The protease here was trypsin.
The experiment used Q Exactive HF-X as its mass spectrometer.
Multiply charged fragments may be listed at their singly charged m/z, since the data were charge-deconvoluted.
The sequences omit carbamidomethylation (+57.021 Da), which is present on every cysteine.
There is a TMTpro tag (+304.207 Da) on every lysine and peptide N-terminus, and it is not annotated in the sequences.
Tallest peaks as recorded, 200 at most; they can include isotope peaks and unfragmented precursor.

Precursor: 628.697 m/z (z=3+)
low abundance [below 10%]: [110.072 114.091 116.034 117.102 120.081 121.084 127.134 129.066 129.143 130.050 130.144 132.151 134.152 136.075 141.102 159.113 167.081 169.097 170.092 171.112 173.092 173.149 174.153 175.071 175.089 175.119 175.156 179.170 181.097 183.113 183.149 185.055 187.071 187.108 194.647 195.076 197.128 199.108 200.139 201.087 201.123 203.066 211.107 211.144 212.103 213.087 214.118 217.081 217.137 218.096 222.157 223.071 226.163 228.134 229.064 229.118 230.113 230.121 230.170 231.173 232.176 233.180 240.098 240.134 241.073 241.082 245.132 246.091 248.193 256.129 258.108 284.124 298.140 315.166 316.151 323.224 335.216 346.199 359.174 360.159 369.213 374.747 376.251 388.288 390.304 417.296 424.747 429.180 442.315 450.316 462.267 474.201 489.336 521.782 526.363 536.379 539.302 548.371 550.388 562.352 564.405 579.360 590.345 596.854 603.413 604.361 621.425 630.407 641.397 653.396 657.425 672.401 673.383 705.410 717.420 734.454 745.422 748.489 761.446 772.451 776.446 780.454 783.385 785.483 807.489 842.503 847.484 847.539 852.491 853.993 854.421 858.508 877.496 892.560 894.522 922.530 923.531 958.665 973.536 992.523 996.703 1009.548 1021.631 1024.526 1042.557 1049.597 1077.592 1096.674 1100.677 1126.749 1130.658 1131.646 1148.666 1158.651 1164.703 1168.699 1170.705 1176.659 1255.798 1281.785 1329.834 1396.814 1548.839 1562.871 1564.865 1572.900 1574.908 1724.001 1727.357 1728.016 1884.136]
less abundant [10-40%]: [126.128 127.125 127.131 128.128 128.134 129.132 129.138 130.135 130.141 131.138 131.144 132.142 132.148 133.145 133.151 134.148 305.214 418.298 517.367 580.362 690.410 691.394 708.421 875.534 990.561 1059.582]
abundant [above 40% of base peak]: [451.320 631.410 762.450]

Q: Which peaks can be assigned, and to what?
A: 451.320 (y1 +K), 226.163 (y1++), 580.362 (y2 +E), 708.421 (y3 +Q), 807.489 (y4 +V), 894.522 (y5 +S), 1009.548 (y6 +D), 418.298 (b1 +L), 517.367 (b2 +V), 631.410 (b3 +N), 762.450 (b4 +M), 875.534 (b5 +L), 990.561 (b6 +D), 1077.592 (b7 +S), 1176.659 (b8 +V), 562.352 (y2-H2O), 690.410 (y3-H2O), 691.394 (y3-NH3), 346.199 (y3-NH3++), 877.496 (y5-NH3), 992.523 (y6-NH3), 745.422 (b4-NH3), 858.508 (b5-NH3), 973.536 (b6-NH3), 1059.582 (b7-H2O), 1158.651 (b8-H2O), 390.304 (a1), 603.413 (a3), 734.454 (a4), 847.539 (a5), 1049.597 (a7), 1148.666 (a8), 159.113 (internal SV-CO), 169.097 (internal SV-H2O), 175.071 (internal DS-CO), 185.055 (internal DS-H2O), 187.108 (internal SV), 200.139 (internal VQ-CO), 201.123 (internal LD-CO), 203.066 (internal DS), 214.118 (internal VN), 217.137 (internal ML-CO), 218.096 (internal NM-CO), 228.134 (internal VQ), 229.118 (internal LD), 230.113 (internal QE-CO), 240.098 (internal QE-H2O), 245.132 (internal ML), 246.091 (internal NM), 258.108 (internal QE), 298.140 (internal LDS-H2O), 315.166 (internal SVQ), 316.151 (internal LDS), 359.174 (internal NML), 360.159 (internal MLD), 474.201 (internal NMLD), 305.214 (whole tag), 126.128 (tag reporter), 127.125 (tag reporter), 127.131 (tag reporter), 127.134 (tag reporter), 128.128 (tag reporter), 128.134 (tag reporter), 129.132 (tag reporter), 129.138 (tag reporter), 129.143 (tag reporter), 130.135 (tag reporter), 130.141 (tag reporter), 130.144 (tag reporter), 131.138 (tag reporter), 131.144 (tag reporter), 132.142 (tag reporter), 132.148 (tag reporter), 132.151 (tag reporter), 133.145 (tag reporter), 133.151 (tag reporter), 134.148 (tag reporter), 134.152 (tag reporter), 230.121 (internal LD 13C)

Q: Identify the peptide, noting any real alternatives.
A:
* LVNMLDSVQEK, high